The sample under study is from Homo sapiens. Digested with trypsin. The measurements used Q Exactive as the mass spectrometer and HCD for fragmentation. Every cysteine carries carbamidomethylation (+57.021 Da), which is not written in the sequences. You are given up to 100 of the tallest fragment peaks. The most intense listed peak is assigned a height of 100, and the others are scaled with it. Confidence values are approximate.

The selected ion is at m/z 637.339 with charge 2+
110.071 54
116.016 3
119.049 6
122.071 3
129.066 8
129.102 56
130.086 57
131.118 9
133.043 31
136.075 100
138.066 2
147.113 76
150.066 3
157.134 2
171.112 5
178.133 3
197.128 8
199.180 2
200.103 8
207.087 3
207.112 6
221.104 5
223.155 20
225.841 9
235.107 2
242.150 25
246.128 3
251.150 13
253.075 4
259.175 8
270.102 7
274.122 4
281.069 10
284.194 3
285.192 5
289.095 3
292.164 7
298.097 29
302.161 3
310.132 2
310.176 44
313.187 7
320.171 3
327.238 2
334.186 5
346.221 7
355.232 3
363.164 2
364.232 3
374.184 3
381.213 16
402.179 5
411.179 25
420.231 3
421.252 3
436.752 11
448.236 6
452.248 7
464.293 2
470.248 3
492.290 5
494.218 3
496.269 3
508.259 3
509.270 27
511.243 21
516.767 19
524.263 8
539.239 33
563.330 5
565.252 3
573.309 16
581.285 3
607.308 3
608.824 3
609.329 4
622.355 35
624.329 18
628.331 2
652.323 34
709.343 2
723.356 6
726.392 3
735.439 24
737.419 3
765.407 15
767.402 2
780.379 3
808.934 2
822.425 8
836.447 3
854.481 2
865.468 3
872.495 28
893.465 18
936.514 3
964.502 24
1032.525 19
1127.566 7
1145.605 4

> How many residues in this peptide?
12 residues.

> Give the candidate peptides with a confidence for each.
1. GALCHILGAAYK - 99%

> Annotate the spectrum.
110.071 is imm. H, 129.066 is b_2, 129.102 is y_1-18, 130.086 is y_1-17, 133.043 is imm. C(cam), 136.075 is imm. Y, 147.113 is y_1, 171.112 is int LG, 200.103 is int GAA, 207.112 is int AY-28, 223.155 is int HI-28, 235.107 is int AY, 242.150 is b_3, 246.128 is int LC-28, 251.150 is int HI, 270.102 is int CH-28, 274.122 is int LC, 284.194 is int ILG, 292.164 is y_2-18, 298.097 is int CH, 310.176 is y_2, 313.187 is int LGAA, 355.232 is int ILGA, 363.164 is int GAAY, 364.232 is int HIL, 374.184 is a_4, 381.213 is y_3, 402.179 is b_4, 411.179 is int LCH, 421.252 is int HILG, 436.752 is y_8^2, 452.248 is y_4, 508.259 is y_9-17^2, 509.270 is y_5, 511.243 is a_5, 516.767 is y_9^2, 524.263 is int LCHI, 539.239 is b_5, 573.309 is y_10^2, 608.824 is y_11^2, 622.355 is y_6, 624.329 is a_6, 628.331 is prec-18^2, 652.323 is b_6, 735.439 is y_7, 765.407 is b_7, 822.425 is b_8, 865.468 is a_9, 872.495 is y_8, 893.465 is b_9, 964.502 is b_10, 1032.525 is y_9, 1127.566 is b_11, 1145.605 is y_10